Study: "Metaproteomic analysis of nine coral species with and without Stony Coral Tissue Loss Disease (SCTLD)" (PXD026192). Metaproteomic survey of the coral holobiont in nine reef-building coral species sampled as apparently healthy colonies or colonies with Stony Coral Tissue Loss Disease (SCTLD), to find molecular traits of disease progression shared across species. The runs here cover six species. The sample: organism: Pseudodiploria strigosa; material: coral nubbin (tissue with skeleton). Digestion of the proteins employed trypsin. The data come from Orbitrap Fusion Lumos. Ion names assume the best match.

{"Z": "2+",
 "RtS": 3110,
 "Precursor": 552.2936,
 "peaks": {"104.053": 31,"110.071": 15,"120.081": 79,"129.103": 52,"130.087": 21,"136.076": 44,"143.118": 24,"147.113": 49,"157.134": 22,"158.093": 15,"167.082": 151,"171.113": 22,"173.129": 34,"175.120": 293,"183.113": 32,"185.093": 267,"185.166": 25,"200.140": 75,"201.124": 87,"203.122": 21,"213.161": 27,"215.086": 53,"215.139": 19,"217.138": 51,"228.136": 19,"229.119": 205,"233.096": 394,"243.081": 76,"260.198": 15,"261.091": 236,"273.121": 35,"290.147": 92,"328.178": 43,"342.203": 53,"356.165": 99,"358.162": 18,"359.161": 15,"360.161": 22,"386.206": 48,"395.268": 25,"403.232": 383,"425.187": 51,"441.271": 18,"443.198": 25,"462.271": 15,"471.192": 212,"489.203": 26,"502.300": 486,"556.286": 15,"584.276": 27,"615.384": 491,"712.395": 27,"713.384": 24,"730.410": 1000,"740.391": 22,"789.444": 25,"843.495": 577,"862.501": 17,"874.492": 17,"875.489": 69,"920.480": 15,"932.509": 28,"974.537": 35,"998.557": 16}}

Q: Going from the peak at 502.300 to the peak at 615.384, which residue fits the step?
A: Measured gap 113.084 versus residue mass 113.084: a match to leucine or isoleucine (L/I).

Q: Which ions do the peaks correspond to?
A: 175.120 is y1, 290.147 is y2, 403.232 is y3, 502.300 is y4, 615.384 is y5, 730.410 is y6, 843.495 is y7, 974.537 is y8, 261.091 is b2, 489.203 is b4, 158.093 is y1-NH3, 273.121 is y2-NH3, 386.206 is y3-NH3, 712.395 is y6-H2O, 713.384 is y6-NH3, 243.081 is b2-H2O, 356.165 is b3-H2O, 471.192 is b4-H2O, 584.276 is b5-H2O, 233.096 is a2, 185.166 is internal-IV-CO, 201.124 is internal-ID-CO, 213.161 is internal-IV, 229.119 is internal-ID, 342.203 is internal-IDI, 360.161 is internal-MID, 441.271 is internal-IDIV, 104.053 is imm. M

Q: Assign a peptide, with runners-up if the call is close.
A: EMIDIVLDR
Estimated confidence: 99%

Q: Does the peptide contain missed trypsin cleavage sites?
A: No, none.